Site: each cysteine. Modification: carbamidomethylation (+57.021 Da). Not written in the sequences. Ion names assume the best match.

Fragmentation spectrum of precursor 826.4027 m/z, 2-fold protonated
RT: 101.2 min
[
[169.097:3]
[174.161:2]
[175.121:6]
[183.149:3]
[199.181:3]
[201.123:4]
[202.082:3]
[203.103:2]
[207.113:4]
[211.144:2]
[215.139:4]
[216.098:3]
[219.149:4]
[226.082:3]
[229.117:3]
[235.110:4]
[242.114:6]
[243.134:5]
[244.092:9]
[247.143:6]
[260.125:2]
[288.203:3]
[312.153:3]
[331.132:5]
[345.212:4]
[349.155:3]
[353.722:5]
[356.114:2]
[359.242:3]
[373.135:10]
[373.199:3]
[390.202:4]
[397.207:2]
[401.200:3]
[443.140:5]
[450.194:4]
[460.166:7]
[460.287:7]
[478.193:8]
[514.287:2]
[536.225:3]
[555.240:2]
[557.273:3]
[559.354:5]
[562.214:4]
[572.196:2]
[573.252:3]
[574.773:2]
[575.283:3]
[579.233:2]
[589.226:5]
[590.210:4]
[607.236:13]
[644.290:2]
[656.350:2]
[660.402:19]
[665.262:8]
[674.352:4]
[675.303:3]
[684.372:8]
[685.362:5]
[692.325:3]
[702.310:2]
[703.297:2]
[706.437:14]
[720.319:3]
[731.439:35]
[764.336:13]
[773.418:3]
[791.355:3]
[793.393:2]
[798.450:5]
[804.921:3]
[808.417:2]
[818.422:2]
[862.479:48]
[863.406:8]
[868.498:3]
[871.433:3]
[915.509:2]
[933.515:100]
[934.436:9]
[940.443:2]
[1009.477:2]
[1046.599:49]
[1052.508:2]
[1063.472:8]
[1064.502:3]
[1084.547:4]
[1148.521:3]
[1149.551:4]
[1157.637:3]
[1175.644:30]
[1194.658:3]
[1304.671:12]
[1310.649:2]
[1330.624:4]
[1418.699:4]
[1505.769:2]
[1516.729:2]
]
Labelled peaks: none made
Ranked matches: not identified
Observed mass: 1650.791 Da

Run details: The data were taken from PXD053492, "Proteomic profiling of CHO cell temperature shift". Sample organism: Cricetulus griseus. For digestion, trypsin was used. Run on Orbitrap Eclipse, fragmented with HCD.